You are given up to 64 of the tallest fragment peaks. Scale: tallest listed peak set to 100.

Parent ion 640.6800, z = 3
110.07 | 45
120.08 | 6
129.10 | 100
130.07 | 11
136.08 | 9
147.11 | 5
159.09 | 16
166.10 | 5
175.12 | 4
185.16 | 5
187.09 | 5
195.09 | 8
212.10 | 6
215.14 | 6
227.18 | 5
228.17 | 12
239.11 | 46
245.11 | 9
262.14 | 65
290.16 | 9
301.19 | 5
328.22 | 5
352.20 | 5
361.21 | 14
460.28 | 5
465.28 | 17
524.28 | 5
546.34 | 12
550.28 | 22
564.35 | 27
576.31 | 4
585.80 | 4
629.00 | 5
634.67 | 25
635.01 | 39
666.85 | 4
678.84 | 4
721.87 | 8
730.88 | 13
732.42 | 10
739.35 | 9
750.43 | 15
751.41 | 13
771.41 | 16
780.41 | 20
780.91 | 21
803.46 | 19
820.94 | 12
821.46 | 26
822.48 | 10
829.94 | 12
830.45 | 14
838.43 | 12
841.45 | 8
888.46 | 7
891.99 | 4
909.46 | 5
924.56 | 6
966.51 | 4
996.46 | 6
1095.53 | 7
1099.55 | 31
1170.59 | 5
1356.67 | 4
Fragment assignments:
ion	m/z
imm. H	110.07
imm. Y	136.08
imm. W	159.09
internal PN	212.10
internal TL	215.14
internal LL	227.18
internal VK	228.17
b2	239.11
y2-NH3	245.11
y2	262.14
internal TLL	328.22
b3	352.20
y3	361.21
y4	460.28
b4	465.28
b5-H2O	546.34
y9²⁺	550.28
b5	564.35
b10-H2O²⁺	576.31
y10²⁺	585.80
p-H2O³⁺	634.67
p-H2O³⁺ isotope	635.01
b11²⁺	666.85
y11²⁺	678.84
b12-H2O²⁺	721.87
b12²⁺	730.88
b6-H2O	732.42
internal PNHYQV	739.35
b6	750.43
b13-H2O²⁺	771.41
b13²⁺	780.41
b13²⁺ isotope	780.91
b7-H2O	803.46
b14-H2O²⁺	820.94
b7	821.46
b14²⁺	829.94
b14²⁺ isotope	830.45
y14²⁺	841.45
y7	888.46
y15²⁺	891.99
y9	1099.55
y10	1170.59
y11	1356.67
Proposed peptide: HTLLVWAPNHYQVVKD [good]
Mods: none | Intensity explained: 74% | Cleavages seen: 12 of 15 | Protein: Solute carrier family 15 member 1 (SLC15A1, P46059) | Location: 460-475 | Residues the ladder does not order: P8-N9, H10-Y11, K15-D16

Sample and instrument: The sample is from Homo sapiens. Which fragmentation method? HCD.